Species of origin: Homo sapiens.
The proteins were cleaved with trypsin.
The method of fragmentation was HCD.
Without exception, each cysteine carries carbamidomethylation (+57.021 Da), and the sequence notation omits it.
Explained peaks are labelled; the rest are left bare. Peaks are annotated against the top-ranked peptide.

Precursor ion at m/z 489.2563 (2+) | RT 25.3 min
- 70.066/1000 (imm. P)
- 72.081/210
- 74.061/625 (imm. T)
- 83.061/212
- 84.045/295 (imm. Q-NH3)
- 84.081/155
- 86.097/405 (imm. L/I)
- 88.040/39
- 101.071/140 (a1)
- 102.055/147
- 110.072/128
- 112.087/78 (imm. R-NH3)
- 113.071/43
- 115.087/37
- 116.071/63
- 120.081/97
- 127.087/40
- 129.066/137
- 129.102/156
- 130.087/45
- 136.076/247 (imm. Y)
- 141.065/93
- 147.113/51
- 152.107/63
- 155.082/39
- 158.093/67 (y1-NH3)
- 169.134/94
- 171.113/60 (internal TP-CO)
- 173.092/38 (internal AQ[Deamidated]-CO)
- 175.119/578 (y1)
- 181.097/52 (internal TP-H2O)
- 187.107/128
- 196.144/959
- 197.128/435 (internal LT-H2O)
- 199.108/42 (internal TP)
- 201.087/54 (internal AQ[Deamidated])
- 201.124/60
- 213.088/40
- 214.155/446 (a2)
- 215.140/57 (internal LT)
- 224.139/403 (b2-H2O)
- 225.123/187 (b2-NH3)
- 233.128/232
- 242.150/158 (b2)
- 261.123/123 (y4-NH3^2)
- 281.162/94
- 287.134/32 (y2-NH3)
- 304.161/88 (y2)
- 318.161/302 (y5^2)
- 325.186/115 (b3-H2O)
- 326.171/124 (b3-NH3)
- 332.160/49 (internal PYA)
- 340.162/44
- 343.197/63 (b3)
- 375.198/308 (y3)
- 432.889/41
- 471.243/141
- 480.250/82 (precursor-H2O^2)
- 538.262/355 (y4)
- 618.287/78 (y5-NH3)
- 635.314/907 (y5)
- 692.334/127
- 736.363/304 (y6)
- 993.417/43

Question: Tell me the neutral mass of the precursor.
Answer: Mass (neutral) 976.498 Da, computed as (m/z − 1.00728) × 2.

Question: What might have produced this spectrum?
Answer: QLTPYAQ[Deamidated]R - 0.99

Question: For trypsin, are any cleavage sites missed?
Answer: No missed sites.

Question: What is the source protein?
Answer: Apolipoprotein A-IV (APOA4, P06727), residues 156 to 163.